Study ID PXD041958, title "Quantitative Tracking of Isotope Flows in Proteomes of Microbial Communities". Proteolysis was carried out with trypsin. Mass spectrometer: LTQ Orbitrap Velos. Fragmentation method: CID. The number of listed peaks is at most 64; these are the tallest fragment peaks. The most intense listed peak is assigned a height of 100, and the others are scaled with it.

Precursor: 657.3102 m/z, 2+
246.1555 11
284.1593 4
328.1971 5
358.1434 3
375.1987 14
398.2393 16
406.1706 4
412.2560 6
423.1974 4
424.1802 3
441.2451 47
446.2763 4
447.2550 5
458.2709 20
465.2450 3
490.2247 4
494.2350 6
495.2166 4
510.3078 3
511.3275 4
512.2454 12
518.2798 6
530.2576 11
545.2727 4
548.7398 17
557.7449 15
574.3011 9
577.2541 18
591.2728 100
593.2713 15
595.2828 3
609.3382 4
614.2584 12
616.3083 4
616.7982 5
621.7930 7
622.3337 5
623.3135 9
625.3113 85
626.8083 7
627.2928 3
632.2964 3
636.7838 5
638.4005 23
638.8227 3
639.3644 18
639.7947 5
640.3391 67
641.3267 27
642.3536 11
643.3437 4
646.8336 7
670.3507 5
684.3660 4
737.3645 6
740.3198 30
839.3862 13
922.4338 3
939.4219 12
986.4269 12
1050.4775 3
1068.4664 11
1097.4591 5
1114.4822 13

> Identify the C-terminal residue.
Arginine (R)

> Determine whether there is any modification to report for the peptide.
Yep: oxidation on M4.

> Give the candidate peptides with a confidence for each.
AKQM(ox)VYSDEAR (confident, 99%)

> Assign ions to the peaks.
- y2, 246.1555
- b3, 328.1971
- y3, 375.1987
- y4, 490.2247
- y9-H2O++, 548.7398
- y9++, 557.7449
- b5, 574.3011
- y5, 577.2541
- y10++, 621.7930
- parent-CH4SO++, 625.3113
- b6, 737.3645
- y6, 740.3198
- y7, 839.3862
- b8, 939.4219
- y8, 986.4269
- y9-CH4SO, 1050.4775
- b9, 1068.4664
- y9-NH3, 1097.4591
- y9, 1114.4822

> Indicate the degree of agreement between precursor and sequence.
The computed m/z is 657.3114; the error is therefore -1.8 ppm.

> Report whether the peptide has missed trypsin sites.
No cut occurred after K2, so the count is 1.

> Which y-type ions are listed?
y2, y3, y4, y5, y6, y7, y8, y9 and y10.

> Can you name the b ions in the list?
b3, b5, b6, b8 and b9.